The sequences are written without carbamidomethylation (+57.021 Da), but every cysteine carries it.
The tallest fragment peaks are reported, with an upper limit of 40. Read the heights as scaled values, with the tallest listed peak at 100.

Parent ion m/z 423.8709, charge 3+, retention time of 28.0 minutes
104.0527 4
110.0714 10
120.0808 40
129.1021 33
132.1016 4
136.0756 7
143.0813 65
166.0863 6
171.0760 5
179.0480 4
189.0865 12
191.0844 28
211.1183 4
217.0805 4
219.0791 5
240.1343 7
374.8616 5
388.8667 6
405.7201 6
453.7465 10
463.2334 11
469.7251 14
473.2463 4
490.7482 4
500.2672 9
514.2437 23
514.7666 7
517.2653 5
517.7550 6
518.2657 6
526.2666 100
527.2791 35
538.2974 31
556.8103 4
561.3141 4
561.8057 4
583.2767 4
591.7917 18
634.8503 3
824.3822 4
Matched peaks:
526.2666	y9^2+
538.2974	y4
191.0844	a2
591.7917	y10^2+
136.0756	imm(Y)
517.7550	y9-NH3^2+
219.0791	b2
517.2653	y9-H2O^2+
104.0527	imm(M)
583.2767	y10-NH3^2+
490.7482	y8^2+
824.3822	y7
132.1016	y1
Shortlist: {"SMARNGDYRSL": 0.99}
Elemental formula: C51H84N18O18S
Matched intensity: 39%
Bonds covered: 6 of 10
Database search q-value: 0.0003
From protein: Synapsin-1 (SYN1, P17600)
Residues: 191-201
Neutral mass: 1268.591 Da
Residues the ladder does not order: N5-D7, Y8-S10

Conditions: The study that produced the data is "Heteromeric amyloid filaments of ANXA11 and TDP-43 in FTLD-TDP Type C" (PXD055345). The sample derives from Homo sapiens. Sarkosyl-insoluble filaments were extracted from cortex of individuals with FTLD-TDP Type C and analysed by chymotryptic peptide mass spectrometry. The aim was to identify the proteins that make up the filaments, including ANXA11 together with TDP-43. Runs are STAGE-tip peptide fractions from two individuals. Sample details: material: prefrontal cortex, sarkosyl-insoluble filament extract; clinical group: FTLD-TDP type C; extract: sarkosyl-insoluble, chymotrypsin digest; fraction: 2. Proteins were cut into peptides with chymotrypsin. MS2 spectra: HCD, acquired on Q Exactive Plus.